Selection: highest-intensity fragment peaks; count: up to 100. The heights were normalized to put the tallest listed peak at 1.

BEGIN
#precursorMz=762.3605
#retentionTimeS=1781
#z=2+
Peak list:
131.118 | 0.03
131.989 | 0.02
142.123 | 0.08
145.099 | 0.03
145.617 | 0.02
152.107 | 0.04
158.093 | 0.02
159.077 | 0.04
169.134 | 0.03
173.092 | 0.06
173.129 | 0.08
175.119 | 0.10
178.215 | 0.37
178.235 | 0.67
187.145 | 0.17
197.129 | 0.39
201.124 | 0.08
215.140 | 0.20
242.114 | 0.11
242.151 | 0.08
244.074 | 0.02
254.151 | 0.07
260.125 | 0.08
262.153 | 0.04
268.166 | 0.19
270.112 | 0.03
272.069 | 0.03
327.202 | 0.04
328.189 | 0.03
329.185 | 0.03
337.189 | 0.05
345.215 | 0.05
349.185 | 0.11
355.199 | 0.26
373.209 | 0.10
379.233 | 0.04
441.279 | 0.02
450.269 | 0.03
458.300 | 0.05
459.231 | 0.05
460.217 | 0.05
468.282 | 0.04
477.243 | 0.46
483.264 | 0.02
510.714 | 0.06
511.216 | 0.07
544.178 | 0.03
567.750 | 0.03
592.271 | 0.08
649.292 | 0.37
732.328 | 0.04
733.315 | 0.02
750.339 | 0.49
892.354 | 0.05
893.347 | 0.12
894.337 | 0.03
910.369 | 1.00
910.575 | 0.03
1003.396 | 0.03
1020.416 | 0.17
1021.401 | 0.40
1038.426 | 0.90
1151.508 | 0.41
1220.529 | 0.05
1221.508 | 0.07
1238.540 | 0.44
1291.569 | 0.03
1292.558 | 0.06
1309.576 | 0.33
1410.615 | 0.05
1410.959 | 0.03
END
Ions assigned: 175.119: y1+, 262.153: y2+, 349.185: y3+, 477.243: y4+, 592.271: y5+, 649.292: y6+, 750.339: y7+, 910.369: y8+, 1038.426: y9+, 1151.508: y10+, 1238.540: y11+, 1309.576: y12+, 1410.615: y13+, 215.140: b2+, 373.209: b4+, 158.093: y1-NH3+, 459.231: y4-H2O+, 460.217: y4-NH3+, 732.328: y7-H2O+, 733.315: y7-NH3+, 892.354: y8-H2O+, 893.347: y8-NH3+, 1020.416: y9-H2O+, 1021.401: y9-NH3+, 510.714: y9-H2O++, 567.750: y10-NH3++, 1220.529: y11-H2O+, 1221.508: y11-NH3+, 1291.569: y12-H2O+, 1292.558: y12-NH3+, 197.129: b2-H2O+, 268.166: b3-H2O+, 355.199: b4-H2O+, 468.282: b5-H2O+, 187.145: a2+, 345.215: a4+, 145.099: internal TA-CO, 159.077: internal AS, 173.092: internal TA, 173.129: internal SL-CO, 201.124: internal SL, 242.114: internal TAS-H2O, 242.151: internal LQ, 260.125: internal TAS, 329.185: internal SLQ, 511.216: y9-H2O++ 13C
Call: LTASLQC[Carbamidomethyl]TGDQSSR (confident)
Elemental formula: C59H102N20O25S | Calculated monoisotopic mass: 1522.7046 Da | Mass error: +1.2 ppm | From protein: Probable U3 small nucleolar RNA-associated protein 11 (At3g60360, Q9M223) | Protein positions: 116-129 | Protein's organism: Arabidopsis thaliana | Order not fixed by the main ion series: none

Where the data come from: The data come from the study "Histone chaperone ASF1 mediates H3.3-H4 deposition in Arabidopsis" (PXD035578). Sample species: Arabidopsis thaliana. Digested with trypsin. The spectra were recorded with HCD fragmentation.